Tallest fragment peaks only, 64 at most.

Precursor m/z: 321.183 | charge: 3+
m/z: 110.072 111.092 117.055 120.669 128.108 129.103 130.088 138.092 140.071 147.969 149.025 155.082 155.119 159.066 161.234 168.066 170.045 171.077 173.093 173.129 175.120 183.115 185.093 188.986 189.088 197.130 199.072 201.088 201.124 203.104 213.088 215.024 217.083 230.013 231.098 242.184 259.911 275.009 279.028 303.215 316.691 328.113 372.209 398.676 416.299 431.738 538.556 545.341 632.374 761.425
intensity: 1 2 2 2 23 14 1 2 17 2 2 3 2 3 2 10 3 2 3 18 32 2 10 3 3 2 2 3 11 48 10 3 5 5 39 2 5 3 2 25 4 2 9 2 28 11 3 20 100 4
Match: VTESEIKR - 0.99
PTMs: none | Formula: C40H72N12O15 | Calculated monoisotopic mass: 960.5240 Da | Matched intensity: 72% | Backbone bonds with an ion: 7 of 7 | Source protein: V-set domain-containing T-cell activation inhibitor 1 (VTCN1, Q7Z7D3) | Organism: Homo sapiens | Measured neutral mass: 960.527 Da | Order taken from the database: none
Fragment ions:
* 175.120 = y1
* 303.215 = y2
* 416.299 = y3
* 545.341 = y4
* 632.374 = y5
* 316.691 = y5²⁺
* 761.425 = y6
* 431.738 = y7²⁺
* 201.124 = b2
* 372.209 = y6-H2O²⁺
* 183.115 = b2-H2O
* 173.129 = a2
* 189.088 = int. ES-CO
* 199.072 = int. ES-H2O
* 203.104 = int. TE-CO
* 213.088 = int. TE-H2O
* 217.083 = int. ES
* 231.098 = int. TE

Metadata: The sample comes from Homo sapiens. Digested with trypsin. Fragmented using HCD.